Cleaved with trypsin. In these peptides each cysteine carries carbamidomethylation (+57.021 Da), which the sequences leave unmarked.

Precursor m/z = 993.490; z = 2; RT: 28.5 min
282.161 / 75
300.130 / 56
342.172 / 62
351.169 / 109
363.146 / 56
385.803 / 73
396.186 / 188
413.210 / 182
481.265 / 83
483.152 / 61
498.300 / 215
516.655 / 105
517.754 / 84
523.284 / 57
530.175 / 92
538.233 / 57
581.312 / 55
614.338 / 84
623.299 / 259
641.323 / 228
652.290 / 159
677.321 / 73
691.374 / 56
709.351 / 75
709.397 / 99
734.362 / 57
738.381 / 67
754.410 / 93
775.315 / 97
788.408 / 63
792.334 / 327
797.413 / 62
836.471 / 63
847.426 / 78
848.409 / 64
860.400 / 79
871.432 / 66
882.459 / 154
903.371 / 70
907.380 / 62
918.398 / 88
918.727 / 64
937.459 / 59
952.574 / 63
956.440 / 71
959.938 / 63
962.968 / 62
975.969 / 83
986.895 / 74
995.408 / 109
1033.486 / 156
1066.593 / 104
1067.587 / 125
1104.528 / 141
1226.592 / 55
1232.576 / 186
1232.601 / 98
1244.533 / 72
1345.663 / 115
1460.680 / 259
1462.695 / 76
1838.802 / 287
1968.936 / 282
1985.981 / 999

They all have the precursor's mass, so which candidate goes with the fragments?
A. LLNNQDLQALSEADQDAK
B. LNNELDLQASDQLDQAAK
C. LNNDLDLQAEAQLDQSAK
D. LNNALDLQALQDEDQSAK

D.

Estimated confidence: very strong, 99%
Matched peaks: y6 (677.32), y7 (792.33), y9 (1033.49), y10 (1104.53), y11 (1232.58), y12 (1345.66), y13 (1460.68), b3 (342.17), b4 (413.21), b6 (641.32), b7 (754.41), b8 (882.46), b10 (1066.59), y7-NH3 (775.32), y8-NH3 (903.37), y16-NH3^2 (871.43), b4-NH3 (396.19), precursor (1985.98), int. NNA (300.13), b10+i (1067.59)